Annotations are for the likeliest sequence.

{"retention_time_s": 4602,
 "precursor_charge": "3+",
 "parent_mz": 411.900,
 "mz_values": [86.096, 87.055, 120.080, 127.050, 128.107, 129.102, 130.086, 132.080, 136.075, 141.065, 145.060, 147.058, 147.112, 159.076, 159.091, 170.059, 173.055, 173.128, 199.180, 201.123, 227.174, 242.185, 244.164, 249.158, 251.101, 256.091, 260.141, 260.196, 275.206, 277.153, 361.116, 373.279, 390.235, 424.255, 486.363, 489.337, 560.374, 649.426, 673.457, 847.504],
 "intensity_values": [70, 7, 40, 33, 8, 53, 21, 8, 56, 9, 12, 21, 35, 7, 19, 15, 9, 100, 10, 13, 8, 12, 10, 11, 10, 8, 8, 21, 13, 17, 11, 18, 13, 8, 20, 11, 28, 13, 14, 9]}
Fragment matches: y1+ +K (147.112) | y2+ +K (275.206) | y4+ +TL (489.337) | y5+ +A (560.374) | y6+ +I (673.457) | y7+ +C[+71.0371] (847.504) | y7++ (424.255) | b2+ +SI (201.123) | y1-H2O+ (129.102) | y1-NH3+ (130.086) | a2+ (173.128) | a3+ (244.164) | int(LK) (242.185) | int(ADC[+71.0371]) (361.116) | immonium L/I (86.096)
Peptide call: SIADC[+71.0371]IATLKK, 0.90
Modifications: propionamide on C5; Chemical formula: C53H96N14O17S; Matched intensity: 50%; Bond coverage: 7 of 10; Species: Mytilus edulis; Precursor neutral mass: 1232.678 Da; Order not shown by the fragments: S1-I2, A3-D4, T8-L9

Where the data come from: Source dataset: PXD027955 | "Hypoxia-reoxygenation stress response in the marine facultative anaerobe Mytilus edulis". organism=Mytilus edulis. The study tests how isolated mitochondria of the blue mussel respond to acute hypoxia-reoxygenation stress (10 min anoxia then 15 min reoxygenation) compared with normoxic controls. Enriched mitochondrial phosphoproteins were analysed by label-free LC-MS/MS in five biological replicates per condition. Experimental condition: material: digestive gland mitochondria; extract: phosphoprotein enrichment; treatment: hypoxia-reoxygenation (10 min anoxia, 15 min reoxygenation). enzyme=trypsin. Instrument: Q Exactive.